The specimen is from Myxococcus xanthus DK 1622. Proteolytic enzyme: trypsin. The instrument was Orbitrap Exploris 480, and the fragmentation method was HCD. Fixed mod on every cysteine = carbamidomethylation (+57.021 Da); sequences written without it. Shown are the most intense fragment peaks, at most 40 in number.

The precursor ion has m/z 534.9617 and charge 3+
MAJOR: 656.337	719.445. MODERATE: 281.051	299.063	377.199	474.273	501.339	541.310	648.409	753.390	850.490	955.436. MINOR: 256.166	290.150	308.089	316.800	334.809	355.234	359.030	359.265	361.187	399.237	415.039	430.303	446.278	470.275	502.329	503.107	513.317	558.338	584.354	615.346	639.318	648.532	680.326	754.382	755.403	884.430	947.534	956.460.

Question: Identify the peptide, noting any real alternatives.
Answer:
  RLEAADPMAFAALVK (0.99)

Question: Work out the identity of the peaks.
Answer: 256.17 (int. AAL), 290.15 (int. AFA), 355.23 (int. AALV), 359.27 (y3), 361.19 (int. AFAA), 377.20 (b7++), 399.24 (b3), 430.30 (y4), 470.28 (b4), 474.27 (y9++), 501.34 (y5), 513.32 (a5), 541.31 (b5), 648.41 (y6), 656.34 (b6), 719.45 (y7), 753.39 (b7), 850.49 (y8), 884.43 (b8), 947.53 (y9)

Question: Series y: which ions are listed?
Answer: y3, y4, y5, y6, y7, y8 and y9.